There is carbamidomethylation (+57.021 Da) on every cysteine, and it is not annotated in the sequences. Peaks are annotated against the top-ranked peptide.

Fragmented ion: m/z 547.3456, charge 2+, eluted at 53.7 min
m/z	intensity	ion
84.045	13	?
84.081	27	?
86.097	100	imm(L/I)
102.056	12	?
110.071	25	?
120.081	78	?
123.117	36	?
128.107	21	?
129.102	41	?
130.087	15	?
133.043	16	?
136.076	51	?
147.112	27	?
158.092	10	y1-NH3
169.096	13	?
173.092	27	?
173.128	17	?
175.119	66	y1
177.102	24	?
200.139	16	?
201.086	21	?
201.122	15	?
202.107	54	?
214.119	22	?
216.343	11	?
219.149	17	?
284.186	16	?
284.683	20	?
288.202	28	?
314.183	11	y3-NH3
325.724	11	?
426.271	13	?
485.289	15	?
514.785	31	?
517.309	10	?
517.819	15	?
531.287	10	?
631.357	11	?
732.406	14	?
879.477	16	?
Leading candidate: [Delta:H(2)C(2)]-RGSPLLIGVR (outside chance, 25%); another sequence or form (favoured, 75%)

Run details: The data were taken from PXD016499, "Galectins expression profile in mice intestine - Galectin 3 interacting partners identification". Sample organism: Mus musculus. Sample conditions: strain: C57BL/6; material: jejunum enterocytes. Enzyme used for proteolysis: trypsin. Acquired with HCD fragmentation.